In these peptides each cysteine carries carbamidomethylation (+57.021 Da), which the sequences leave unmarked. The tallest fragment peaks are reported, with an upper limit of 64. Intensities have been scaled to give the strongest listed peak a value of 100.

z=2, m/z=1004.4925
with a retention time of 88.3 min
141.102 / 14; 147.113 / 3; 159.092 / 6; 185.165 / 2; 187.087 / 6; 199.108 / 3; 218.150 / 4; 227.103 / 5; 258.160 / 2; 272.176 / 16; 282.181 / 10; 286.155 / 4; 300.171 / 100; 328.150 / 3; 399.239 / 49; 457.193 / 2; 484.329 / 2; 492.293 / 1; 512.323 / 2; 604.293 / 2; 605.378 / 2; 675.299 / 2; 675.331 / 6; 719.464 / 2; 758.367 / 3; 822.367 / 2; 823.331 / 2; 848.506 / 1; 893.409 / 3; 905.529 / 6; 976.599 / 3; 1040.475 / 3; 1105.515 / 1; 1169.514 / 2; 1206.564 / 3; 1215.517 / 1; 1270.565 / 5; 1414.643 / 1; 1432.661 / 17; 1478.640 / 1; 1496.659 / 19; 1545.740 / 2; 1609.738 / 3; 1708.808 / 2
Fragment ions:
147.113: y1
218.150: y2
604.293: y5
675.331: y6
822.367: y7
893.409: y8
1040.475: y9
1169.514: y10
1270.565: y11
1496.659: y13
1609.738: y14
1708.808: y15
300.171: b2
399.239: b3
512.323: b4
758.367: y7-64
1105.515: y10-64
1206.564: y11-64
1432.661: y13-64
1478.640: y13-18
1545.740: y14-64
272.176: a2
484.329: a4
199.108: internal-PE-28
227.103: internal-PE
258.160: internal-WV-28
286.155: internal-WV
328.150: internal-PET
457.193: internal-PETE
675.299: internal-PETEFA
159.092: W immonium
Matches:
1. LWVLPETEFAM(ox)AQEEAK, 99%
Mods: oxidation on M11
Chemical formula: C91H138N20O29S
Mass error: +2.2 ppm
Matched intensity: 84%
Bond coverage: 12 of 16
Observed mass: 2006.970 Da

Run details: Proteins were subjected to digestion with trypsin. The mass spectrometer was Q Exactive.